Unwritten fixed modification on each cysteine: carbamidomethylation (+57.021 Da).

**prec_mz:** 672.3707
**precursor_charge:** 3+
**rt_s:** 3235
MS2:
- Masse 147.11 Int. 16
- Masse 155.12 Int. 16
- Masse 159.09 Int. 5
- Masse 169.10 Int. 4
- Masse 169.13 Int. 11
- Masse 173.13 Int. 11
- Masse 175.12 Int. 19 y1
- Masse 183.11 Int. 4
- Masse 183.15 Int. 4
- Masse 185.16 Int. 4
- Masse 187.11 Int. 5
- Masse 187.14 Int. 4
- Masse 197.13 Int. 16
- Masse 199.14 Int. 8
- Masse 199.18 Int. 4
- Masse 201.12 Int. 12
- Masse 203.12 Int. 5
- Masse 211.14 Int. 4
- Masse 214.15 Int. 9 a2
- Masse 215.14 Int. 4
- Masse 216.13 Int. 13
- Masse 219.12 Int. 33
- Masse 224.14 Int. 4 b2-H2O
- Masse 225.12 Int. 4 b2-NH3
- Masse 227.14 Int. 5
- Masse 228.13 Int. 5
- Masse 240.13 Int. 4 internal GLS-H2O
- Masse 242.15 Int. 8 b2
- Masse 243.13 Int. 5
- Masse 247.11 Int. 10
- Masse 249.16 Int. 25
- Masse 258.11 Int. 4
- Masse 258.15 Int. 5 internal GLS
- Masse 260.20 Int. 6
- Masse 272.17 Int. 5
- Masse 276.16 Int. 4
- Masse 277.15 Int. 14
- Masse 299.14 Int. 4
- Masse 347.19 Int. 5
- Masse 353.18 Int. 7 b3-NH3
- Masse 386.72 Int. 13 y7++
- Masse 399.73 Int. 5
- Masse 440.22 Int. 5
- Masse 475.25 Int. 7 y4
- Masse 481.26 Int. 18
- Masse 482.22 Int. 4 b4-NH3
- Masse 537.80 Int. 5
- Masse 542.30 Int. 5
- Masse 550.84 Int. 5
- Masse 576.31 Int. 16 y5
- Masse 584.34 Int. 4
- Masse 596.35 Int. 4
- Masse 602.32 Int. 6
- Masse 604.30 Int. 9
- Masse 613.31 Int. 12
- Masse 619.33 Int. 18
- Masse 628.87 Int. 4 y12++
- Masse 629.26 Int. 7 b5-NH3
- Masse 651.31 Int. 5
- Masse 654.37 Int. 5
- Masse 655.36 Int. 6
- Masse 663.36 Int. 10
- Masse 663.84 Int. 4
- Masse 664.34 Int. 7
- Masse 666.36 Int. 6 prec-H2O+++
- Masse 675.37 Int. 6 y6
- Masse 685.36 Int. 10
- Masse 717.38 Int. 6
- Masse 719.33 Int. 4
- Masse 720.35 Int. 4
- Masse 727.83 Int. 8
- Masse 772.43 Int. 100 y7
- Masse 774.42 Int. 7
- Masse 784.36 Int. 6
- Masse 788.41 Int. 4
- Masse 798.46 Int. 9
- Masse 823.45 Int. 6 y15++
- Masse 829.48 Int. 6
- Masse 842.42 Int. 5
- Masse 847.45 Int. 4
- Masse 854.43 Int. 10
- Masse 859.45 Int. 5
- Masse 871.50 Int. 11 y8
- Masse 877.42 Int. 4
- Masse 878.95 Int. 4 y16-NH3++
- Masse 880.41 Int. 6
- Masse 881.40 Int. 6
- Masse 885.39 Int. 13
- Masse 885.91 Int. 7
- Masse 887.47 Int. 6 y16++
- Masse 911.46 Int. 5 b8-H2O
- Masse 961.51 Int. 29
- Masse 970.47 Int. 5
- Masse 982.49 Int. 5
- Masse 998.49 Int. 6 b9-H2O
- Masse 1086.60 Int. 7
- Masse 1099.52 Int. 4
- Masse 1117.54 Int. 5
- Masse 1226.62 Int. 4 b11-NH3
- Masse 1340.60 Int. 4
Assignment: QLQEM[Oxidation]LGLSKVPVTQATR (firm)
Chemical formula: C86H151N25O28S; Calculated mass: 2014.0881 Da; Precursor error: +1.1 ppm; Share of listed intensity explained: 31%; Bond coverage: 9 of 17; From protein: Protein transport protein Sec23A (Sec23a, Q01405); Protein positions: 199-216

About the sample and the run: The specimen is from Mus musculus. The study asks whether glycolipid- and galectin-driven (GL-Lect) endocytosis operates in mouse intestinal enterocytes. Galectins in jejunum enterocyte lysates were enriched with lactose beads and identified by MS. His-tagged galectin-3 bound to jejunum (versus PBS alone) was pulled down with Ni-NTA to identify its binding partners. Sample details: strain: C57BL/6; material: jejunum enterocytes. The proteins were cleaved with trypsin. Fragmentation mode: HCD.